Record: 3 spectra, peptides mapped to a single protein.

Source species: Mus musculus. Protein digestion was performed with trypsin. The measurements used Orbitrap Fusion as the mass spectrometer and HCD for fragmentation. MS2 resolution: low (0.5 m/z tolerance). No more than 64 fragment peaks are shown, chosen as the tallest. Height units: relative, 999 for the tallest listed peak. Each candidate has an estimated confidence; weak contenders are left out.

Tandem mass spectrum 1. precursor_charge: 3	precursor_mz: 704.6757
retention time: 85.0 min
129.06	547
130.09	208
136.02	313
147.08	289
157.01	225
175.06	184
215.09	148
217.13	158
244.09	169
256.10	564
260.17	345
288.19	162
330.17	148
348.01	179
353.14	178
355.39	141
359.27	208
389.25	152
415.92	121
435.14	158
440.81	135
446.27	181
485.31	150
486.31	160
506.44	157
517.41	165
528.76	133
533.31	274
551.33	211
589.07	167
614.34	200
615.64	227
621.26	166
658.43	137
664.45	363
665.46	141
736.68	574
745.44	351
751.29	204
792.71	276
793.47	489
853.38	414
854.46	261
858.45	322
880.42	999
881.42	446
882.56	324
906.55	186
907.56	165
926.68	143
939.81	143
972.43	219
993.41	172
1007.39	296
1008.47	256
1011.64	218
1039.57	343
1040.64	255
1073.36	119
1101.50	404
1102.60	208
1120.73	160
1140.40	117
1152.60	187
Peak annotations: 147.08 -> y1, 260.17 -> y2, 389.25 -> y3, 517.41 -> y4, 664.45 -> y5, 793.47 -> y6, 880.42 -> y7, 440.81 -> y7^2, 1011.64 -> y8, 506.44 -> y8^2, 939.81 -> y15^2, 485.31 -> b4, 614.34 -> b5, 745.44 -> b6, 858.45 -> b7, 972.43 -> b8, 1101.50 -> b9, 551.33 -> b9^2, 129.06 -> y1-H2O, 217.13 -> b2-H2O, 330.17 -> b3-H2O, 853.38 -> b14-H2O^2, 665.46 -> y5 M+1, 881.42 -> y7 M+1, 1102.60 -> b9 M+1
Candidates:
* FSLHEMLNEMSEFKELK, probability 99%

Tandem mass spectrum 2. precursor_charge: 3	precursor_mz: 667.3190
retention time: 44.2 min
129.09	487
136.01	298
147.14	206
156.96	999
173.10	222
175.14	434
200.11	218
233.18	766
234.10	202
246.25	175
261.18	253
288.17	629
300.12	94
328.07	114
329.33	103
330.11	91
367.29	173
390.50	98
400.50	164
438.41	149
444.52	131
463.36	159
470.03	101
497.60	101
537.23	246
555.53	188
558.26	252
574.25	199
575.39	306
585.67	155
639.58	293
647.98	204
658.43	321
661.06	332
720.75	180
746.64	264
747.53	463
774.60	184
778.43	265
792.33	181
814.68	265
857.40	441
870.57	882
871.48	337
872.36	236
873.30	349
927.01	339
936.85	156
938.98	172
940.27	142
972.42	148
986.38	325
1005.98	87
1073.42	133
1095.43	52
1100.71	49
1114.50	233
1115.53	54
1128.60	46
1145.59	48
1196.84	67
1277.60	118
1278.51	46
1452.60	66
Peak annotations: 175.14 -> y1, 288.17 -> y2, 574.25 -> y5, 857.40 -> y8, 986.38 -> y9, 1114.50 -> y10, 558.26 -> y10^2, 1277.60 -> y11, 639.58 -> y11^2, 720.75 -> y12^2, 870.57 -> y15^2, 927.01 -> y16^2, 261.18 -> b2, 300.12 -> b3-H2O, 233.18 -> a2, 136.01 -> imm(Y), 1115.53 -> y10 M+1, 1278.51 -> y11 M+1
Candidates:
* FLGQNYYKEGPEGNDIR, probability 99%

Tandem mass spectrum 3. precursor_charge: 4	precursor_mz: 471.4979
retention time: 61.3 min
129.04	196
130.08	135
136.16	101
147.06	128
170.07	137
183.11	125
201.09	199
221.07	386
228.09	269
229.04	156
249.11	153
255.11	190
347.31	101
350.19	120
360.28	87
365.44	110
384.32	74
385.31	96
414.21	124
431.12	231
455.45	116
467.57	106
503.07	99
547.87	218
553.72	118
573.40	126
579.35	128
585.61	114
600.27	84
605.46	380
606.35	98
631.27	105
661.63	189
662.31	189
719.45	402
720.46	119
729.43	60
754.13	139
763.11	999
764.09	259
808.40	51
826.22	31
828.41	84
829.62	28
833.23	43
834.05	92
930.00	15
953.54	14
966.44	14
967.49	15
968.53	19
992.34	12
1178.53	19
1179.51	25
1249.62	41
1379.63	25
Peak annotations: 147.06 -> y1, 347.31 -> y3, 573.40 -> y5, 729.43 -> y6, 365.44 -> y6^2, 547.87 -> y9^2, 605.46 -> y10^2, 662.31 -> y11^2, 719.45 -> y12^2, 763.11 -> y13^2, 228.09 -> b2, 129.04 -> y1-H2O, 828.41 -> y7 or y14^2
Candidates:
* LNMSDLDEHVRLLAEK, probability 99%

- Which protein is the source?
  AMP deaminase 3 (Ampd3, O08739).

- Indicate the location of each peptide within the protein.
  LNMSDLDEHVRLLAEK (8-23), FSLHEMLNEMSEFKELK (284-300), FLGQNYYKEGPEGNDIR (713-729).

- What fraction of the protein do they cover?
  Sequence coverage: 50/766 residues, 7%.